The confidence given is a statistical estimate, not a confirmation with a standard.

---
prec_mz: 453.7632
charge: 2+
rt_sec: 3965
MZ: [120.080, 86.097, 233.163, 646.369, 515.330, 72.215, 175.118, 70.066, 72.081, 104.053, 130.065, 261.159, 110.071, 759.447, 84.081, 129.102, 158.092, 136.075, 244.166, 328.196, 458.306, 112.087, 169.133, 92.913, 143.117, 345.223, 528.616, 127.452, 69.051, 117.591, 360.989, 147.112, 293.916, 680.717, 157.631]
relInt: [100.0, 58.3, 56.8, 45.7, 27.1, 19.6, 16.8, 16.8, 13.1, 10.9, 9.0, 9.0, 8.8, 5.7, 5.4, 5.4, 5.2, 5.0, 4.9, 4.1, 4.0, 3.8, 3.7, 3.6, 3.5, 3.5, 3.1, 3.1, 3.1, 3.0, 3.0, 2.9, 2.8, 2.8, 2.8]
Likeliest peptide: FLMGLGIR - 99%
Calculated monoisotopic mass: 905.5157 Da; Matched intensity: 74%; Backbone bonds with an ion: 6 of 7; From protein: DNA ligase (ligA, A0A0K2GCN1); Residues: 543-550; Neutral mass: 905.512 Da; Order not fixed by the main ion series: G6-I7
Peak annotations: 86.097 is imm(L/I) | 104.053 is imm(M) | 112.087 is imm(R-NH3) | 120.080 is imm(F) | 158.092 is y1-NH3 | 175.118 is y1 | 233.163 is a2 | 261.159 is b2 | 328.196 is y3-NH3 | 345.223 is y3 | 458.306 is y4 | 515.330 is y5 | 646.369 is y6 | 759.447 is y7

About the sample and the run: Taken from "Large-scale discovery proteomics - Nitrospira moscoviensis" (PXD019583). The analysed material came from Nitrospira moscoviensis. Proteins were digested with trypsin. Instrument = Q Exactive.